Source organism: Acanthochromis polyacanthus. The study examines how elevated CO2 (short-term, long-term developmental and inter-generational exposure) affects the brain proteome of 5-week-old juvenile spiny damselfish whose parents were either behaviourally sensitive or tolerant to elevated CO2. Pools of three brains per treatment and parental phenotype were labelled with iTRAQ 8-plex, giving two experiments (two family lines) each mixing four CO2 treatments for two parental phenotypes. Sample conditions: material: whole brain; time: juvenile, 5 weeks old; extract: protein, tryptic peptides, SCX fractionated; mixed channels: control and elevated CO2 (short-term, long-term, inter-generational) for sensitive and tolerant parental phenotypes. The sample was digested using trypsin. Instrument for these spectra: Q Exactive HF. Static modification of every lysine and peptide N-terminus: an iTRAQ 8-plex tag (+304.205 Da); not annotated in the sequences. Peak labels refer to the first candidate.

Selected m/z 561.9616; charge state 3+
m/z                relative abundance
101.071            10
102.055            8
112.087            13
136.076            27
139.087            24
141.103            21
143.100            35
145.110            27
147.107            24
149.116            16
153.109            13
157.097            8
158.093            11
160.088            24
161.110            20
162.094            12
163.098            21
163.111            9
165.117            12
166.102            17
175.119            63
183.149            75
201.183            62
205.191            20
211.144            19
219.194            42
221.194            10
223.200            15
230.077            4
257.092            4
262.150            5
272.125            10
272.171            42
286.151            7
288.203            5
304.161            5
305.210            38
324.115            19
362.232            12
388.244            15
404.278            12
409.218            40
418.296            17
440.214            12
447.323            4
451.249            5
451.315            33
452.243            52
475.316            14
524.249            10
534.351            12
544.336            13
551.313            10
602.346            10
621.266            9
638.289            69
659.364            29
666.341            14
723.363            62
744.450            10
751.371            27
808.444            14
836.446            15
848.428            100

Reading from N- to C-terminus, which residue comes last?
Residue: arginine (R).

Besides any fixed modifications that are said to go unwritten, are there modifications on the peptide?
Yep: oxidation on M1.

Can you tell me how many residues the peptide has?
Length: 12 residues.

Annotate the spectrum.
y1 175.119, y2 262.150, y3 409.218, y4 524.249, y5 638.289, y6 751.371, y7 848.428, b1 452.243, b2 551.313, b3 666.341, b4 723.363, b5 836.446, y1-NH3 158.093, y5-NH3 621.266, b3-CH4SO 602.346, b4-CH4SO 659.364, VDG internal 272.125, PIND internal 440.214, immonium R-NH3 112.087, cleaved tag 305.210

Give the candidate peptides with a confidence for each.
M(+15.99)VDGLPINDFSR (confident)

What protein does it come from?
Malate dehydrogenase (A0A3Q1GRH1), residues 316 to 327; number of other genes with the same peptide: 1.